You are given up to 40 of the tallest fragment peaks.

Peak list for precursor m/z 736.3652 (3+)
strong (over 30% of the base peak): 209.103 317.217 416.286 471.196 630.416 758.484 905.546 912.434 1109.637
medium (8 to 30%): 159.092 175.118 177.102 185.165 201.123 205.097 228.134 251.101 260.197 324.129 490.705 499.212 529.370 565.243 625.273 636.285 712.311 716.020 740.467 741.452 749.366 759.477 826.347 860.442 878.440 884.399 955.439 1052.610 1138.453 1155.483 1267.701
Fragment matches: y2 +LK (260.197), y3 +G (317.217), y4 +V (416.286), y5 +I (529.370), y6 +T (630.416), y7 +Q (758.484), y8 +F (905.546), y9 +F (1052.610), y10 +G (1109.637), y12 +GT (1267.701), b2 +HA (209.103), b3 +D (324.129), b4 +F (471.196), b6 +PG (625.273), b7 +S (712.311), b8 +N (826.347), b10 2+ +NG (499.212), b12 +TG (1155.483), y7-H2O (740.467), y7-NH3 (741.452), y17-NH3 2+ (860.442), b12-NH3 (1138.453), internal-GF-CO (177.102), internal-GF (205.097)
Best candidate: HADFPGSNNGTGFFQTIVGLK (confidence 99%)
Mods: none
Precursor error: -3.1 ppm
Share of listed intensity explained: 73%
Residues whose order the peaks leave open: H1-A2, P5-G6, L20-K21

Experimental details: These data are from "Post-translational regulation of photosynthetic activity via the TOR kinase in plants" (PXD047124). The sample derives from Nicotiana benthamiana. The sample: material: leaf; treatment: biotin labelling; time: 2 h; extract: streptavidin enrichment of biotinylated proteins. Peptides were generated by digestion with trypsin. Spectra were acquired by HCD fragmentation; the instrument was Q Exactive.